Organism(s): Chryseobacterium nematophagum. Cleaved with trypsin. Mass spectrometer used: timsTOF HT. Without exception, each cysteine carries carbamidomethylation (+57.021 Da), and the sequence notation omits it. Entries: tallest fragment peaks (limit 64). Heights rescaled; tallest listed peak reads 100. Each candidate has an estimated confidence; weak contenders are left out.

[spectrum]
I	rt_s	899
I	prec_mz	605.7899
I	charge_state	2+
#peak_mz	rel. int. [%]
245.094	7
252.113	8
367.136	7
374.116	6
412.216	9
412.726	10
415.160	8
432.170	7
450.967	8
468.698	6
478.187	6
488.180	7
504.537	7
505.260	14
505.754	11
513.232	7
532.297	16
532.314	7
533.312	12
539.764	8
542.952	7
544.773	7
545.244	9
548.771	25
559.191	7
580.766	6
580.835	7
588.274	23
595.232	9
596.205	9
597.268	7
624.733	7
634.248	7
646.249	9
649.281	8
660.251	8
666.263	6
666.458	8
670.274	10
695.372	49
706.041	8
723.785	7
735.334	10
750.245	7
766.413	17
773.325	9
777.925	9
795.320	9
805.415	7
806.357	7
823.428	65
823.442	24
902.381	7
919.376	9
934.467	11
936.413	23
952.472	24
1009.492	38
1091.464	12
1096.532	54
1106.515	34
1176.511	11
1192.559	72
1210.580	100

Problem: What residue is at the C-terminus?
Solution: That is lysine (K).

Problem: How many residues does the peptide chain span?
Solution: Its length is 11 residues.

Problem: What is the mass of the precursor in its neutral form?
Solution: 1209.565 Da. Working: subtract the proton mass 1.00728 from the m/z, then multiply by 2.

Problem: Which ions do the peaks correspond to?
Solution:
- prec, 1210.580
- y7, 823.428
- y10, 1096.532
- y5, 695.372
- y9, 1009.492
- y10++, 548.771
- y8, 952.472
- b9, 936.413
- y6, 766.413
- y9++, 505.260
- y8-H2O, 934.467
- y7++, 412.216
- b9-NH3, 919.376
- y10-H2O++, 539.764
- prec-NH3++, 597.268
- y4, 532.314
- y7-H2O, 805.415
- b9++, 468.698

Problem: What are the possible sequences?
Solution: NSGEGAYKEQK [confident]